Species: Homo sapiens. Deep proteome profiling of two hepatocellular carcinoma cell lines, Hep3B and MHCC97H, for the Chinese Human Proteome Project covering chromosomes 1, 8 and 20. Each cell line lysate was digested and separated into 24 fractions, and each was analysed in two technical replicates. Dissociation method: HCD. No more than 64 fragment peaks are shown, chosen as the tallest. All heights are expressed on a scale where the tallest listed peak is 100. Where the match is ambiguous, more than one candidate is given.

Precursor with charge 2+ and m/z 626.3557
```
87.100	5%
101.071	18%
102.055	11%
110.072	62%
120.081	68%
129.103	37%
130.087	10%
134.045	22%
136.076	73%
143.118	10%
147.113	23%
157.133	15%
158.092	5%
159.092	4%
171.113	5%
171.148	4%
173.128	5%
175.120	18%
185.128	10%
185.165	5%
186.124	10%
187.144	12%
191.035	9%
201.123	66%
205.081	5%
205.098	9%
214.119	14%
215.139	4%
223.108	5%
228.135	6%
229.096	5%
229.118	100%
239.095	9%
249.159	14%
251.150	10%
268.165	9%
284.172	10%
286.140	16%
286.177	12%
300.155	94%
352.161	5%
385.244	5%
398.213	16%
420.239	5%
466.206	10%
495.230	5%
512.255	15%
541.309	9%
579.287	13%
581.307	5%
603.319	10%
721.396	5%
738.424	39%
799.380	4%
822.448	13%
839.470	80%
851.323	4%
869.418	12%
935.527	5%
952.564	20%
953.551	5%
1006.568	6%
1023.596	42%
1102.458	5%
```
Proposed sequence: VEALTLLNNHK (confidence 0.99)
Formula: C55H94N16O17 | Monoisotopic mass: 1250.6983 Da | Cleavages seen: 8 of 10 | Protein match: NADH dehydrogenase [ubiquinone] 1 alpha subcomplex assembly factor 4 (NDUFAF4, Q9P032) | Location: 117-127 | Species: Homo sapiens | Measured neutral mass: 1250.697 Da | Order not shown by the fragments: V1-E2
Fragment annotation: immonium E (102.06); immonium H (110.07); y1-H2O (129.10); y1-NH3 (130.09); y1 (147.11); int. AL-CO (157.13); int. AL (185.13); int. LT-CO (187.14); a2 (201.12); int. LT (215.14); int. LN (228.14); b2 (229.12); int. ALT-H2O (268.17); y2 (284.17); int. ALT (286.18); b3 (300.16); y3 (398.21); y7^2 (420.24); y4-NH3 (495.23); y4 (512.26); y6-NH3 (721.40); y6 (738.42); y7-NH3 (822.45); y7 (839.47); y8-NH3 (935.53); y8 (952.56); y9-NH3 (1006.57); y9 (1023.60)